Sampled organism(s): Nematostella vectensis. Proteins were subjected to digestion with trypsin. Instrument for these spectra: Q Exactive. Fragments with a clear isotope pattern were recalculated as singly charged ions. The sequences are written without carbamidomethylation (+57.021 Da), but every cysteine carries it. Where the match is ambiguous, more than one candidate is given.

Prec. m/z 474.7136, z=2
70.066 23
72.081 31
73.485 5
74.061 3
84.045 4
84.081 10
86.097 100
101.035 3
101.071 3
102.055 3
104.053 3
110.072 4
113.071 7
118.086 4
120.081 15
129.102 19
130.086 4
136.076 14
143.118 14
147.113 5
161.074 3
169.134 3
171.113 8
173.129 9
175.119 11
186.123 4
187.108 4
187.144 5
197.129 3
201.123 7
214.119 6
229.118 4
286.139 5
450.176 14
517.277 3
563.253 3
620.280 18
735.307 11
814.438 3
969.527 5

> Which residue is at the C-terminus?
Arginine, i.e. R.

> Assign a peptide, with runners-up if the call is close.
[+43.0058]-GLDGICDR, probable

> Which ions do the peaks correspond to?
86.097 → immonium L/I
101.035 → b(1)
143.118 → internal GI-CO
171.113 → internal GI
175.119 → y(1)
186.123 → a(2)
201.123 → internal LD-CO
214.119 → b(2)
229.118 → internal LD
286.139 → internal LDG
450.176 → y(3)
563.253 → y(4)
620.280 → y(5)
735.307 → y(6)

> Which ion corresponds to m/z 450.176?
m/z 450.176 is assigned as y(3), that is, the last 3 residues (CDR), charge 1+.

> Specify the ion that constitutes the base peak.
m/z 86.097 is immonium L/I: the immonium ion of leucine or isoleucine.

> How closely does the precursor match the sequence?
Theoretical m/z 474.7138; mass error -0.5 ppm.